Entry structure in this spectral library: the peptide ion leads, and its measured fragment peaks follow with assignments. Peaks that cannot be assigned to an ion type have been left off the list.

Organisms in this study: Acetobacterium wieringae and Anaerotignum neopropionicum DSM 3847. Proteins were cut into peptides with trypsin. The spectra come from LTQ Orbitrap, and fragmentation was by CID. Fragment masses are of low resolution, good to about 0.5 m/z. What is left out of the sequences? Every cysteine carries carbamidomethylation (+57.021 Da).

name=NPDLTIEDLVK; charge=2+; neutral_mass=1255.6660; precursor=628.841
ProductMz & height & ion \\
195.1 & 76 & b2-NH3 \\
212.1 & 65 & b2 \\
309.1 & 334 & b3-H2O \\
359.4 & 47 & y3 \\
423.3 & 101 & b4-NH3 \\
440.3 & 192 & b4 \\
474.4 & 129 & y4 \\
514.4 & 77 & y9-H2O++ \\
524.3 & 129 & b5-NH3 \\
541.3 & 97 & b5 \\
562.9 & 100 & y10-H2O++ \\
571.9 & 657 & y10++ \\
603.3 & 334 & y5 \\
620.1 & 1000 & precursor-H2O++ \\
716.4 & 475 & y6 \\
783.4 & 87 & b7 \\
817.4 & 859 & y7 \\
898.4 & 49 & b8 \\
930.5 & 673 & y8 \\
1045.6 & 185 & y9 \\
1110.6 & 104 & b10 \\
END
Match confidence: high

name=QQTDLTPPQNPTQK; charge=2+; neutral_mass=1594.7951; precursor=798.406
ProductMz & height & ion \\
568.5 & 30 & b5-H2O \\
587.5 & 42 & y5 \\
669.3 & 122 & b6-H2O \\
670.3 & 233 & b6-NH3 \\
687.4 & 101 & b6 \\
789.4 & 676 & precursor-H2O++ \\
909.5 & 1000 & y8 \\
1009.6 & 18 & b9 \\
1010.6 & 129 & y9 \\
1339.5 & 38 & y12 \\
END
Match confidence: high

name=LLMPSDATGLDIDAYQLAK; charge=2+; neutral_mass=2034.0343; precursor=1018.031
ProductMz & height & ion \\
622.3 & 20 & y5 \\
693.5 & 44 & y6 \\
728.4 & 23 & b7 \\
808.4 & 83 & y7 \\
809.5 & 14 & y7 13C \\
811.4 & 50 & b8-H2O \\
830.4 & 110 & y16-H2O++ \\
839.6 & 1000 & y16++ \\
895.9 & 72 & y17-H2O++ \\
905.1 & 476 & y17++ \\
921.3 & 94 & y8 \\
922.5 & 14 & y8 13C \\
981.3 & 34 & b10-H2O \\
999.4 & 108 & b10 \\
1000.4 & 64 & b10 13C \\
1036.5 & 62 & y9 \\
1037.4 & 21 & y9 13C \\
1114.3 & 44 & b11 \\
1115.5 & 22 & b11 13C \\
1149.5 & 57 & y10 \\
1206.6 & 185 & y11 \\
1207.6 & 30 & y11 13C \\
1227.3 & 29 & b12 \\
1307.8 & 128 & y12 \\
1378.5 & 94 & y13 \\
1379.4 & 31 & y13 13C \\
1576.5 & 25 & b15 \\
1677.7 & 163 & y16 \\
END
Match confidence: high